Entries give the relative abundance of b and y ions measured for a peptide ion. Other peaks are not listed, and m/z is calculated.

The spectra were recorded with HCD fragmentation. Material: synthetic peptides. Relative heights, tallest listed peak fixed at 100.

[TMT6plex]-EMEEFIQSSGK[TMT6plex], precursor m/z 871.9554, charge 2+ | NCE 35
359.213 73 b1
376.276 37 y1
433.297 36 y2
490.253 31 b2
520.329 35 y3
607.361 65 y4
619.296 52 b3
735.420 61 y5
748.339 97 b4
848.504 41 y6
895.407 100 b5
995.572 38 y7
1008.491 67 b6
1124.615 21 y8
1136.550 45 b7
1223.582 11 b8
1253.657 12 y9
1367.635 7 b10
1384.698 36 y10

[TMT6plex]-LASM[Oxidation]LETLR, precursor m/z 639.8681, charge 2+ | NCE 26
175.119 100 y1
288.203 14 y2
343.254 77 b1
389.251 79 y3
414.291 38 b2
648.359 21 b4
761.443 25 b5
865.445 25 y7
890.485 53 b6
936.482 60 y8
991.533 28 b7
1104.617 32 b8

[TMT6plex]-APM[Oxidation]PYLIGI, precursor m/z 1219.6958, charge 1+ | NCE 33
301.207 100 b1
302.207 3 y3
398.260 19 b2
415.292 4 y4
545.295 48 b3
578.355 4 y5
642.348 2 b4
675.408 35 y6
805.412 26 b5
822.443 1 y7
918.496 40 b6
919.496 17 y8
1031.580 23 b7
1088.601 5 b8

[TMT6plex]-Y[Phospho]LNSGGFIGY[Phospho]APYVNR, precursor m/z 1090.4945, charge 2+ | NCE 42
175.119 72 y1
289.162 29 y2
388.230 32 y3
473.200 100 b1
586.284 24 b2
648.346 51 y5
700.327 40 b3
719.383 18 y6
787.359 11 b4
844.380 14 b5
901.402 29 b6
1019.435 16 y8
1048.470 25 b7
1132.519 6 y9
1161.554 6 b8
1218.576 11 b9

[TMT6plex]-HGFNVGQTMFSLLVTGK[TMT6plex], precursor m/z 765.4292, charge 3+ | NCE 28
376.276 15 y1
433.297 54 y2
485.259 31 b7 2+
534.345 85 y3
535.783 62 b8 2+
601.303 38 b9 2+
633.413 100 y4
674.837 31 b10 2+
718.353 62 b11 2+
746.497 69 y5
774.895 23 b12 2+
831.437 15 b13 2+
859.581 15 y6
946.613 31 y7
969.510 15 b7
1201.599 15 b9

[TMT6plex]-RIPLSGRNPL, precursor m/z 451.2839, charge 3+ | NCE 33
132.102 4 y1
193.639 43 b1 2+
229.155 57 y2
250.181 12 b2 2+
298.708 8 b3 2+
355.250 8 b4 2+
386.271 12 b1
398.766 6 b5 2+
505.327 22 b7 2+
556.320 31 y5
562.349 6 b8 2+
643.352 100 y6
756.436 16 y7
853.489 29 y8
966.573 2 y9

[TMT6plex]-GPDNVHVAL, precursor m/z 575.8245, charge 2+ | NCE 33
425.224 100 b6 2+
439.266 3 y4
474.759 31 b7 2+
499.271 4 b3
510.277 19 b8 2+
613.314 10 b4
712.383 44 b5
849.442 5 b6

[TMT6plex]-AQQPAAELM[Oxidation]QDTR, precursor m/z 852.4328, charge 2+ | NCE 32
175.119 10 y1
276.167 100 y2
301.207 23 b1
391.194 3 y3
429.266 31 b2
519.252 4 y4
557.324 60 b3
574.274 1 y10 2+
654.377 2 b4
666.288 1 y5
725.414 9 b5
779.372 6 y6
796.451 11 b6
908.414 2 y7
925.494 23 b7
979.451 2 y8
1038.578 13 b8
1050.488 2 y9
1147.541 24 y10
1185.614 3 b9
1275.600 4 y11
1403.658 4 y12
1428.699 14 b11
1529.747 2 b12

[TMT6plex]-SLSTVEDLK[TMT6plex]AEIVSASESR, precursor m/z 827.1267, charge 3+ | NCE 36
175.119 15 y1
262.151 41 y2
317.202 7 b1
430.286 7 b2
517.318 4 b3
618.366 4 b4
636.295 6 y6
703.396 5 y11 2+
716.427 28 b9 2+
717.434 8 b5
735.363 6 y7
751.945 5 b10 2+
759.938 100 y12 2+
816.466 42 b11 2+
817.452 18 y13 2+
848.447 16 y8
873.008 17 b12 2+
922.543 16 b13 2+
931.507 5 y15 2+
961.504 34 b7
966.059 7 b14 2+
982.031 5 y16 2+
1025.547 21 y17 2+
1045.093 5 b16 2+
1048.527 21 y10
1082.089 5 y18 2+
1109.615 20 b17 2+
1153.131 19 b18 2+

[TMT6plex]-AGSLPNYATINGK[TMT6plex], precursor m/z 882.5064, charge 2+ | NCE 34
301.207 23 b1
358.229 15 b2
376.276 17 y1
433.297 35 y2
445.261 89 b3
547.340 51 y3
558.345 100 b4
603.838 4 y9 2+
655.398 2 b5
660.424 17 y4
761.472 25 y5
769.441 15 b6
832.509 20 y6
932.504 13 b7
995.572 10 y7
1003.541 13 b8
1104.589 10 b9
1109.615 5 y8
1206.668 62 y9
1217.673 7 b10
1319.752 5 y10
1331.716 5 b11
1388.737 2 b12
1406.784 4 y11
1463.806 5 y12

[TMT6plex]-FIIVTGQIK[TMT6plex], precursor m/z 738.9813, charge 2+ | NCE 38
376.276 62 y1
377.239 100 b1
388.247 1 y5 2+
489.360 26 y2
490.323 86 b2
603.407 67 b3
617.418 9 y3
674.440 32 y4
702.475 37 b4
775.488 46 y5
803.523 14 b5
860.544 5 b6
874.556 32 y6
987.640 25 y7
988.603 20 b7
1100.724 14 y8
1101.687 11 b8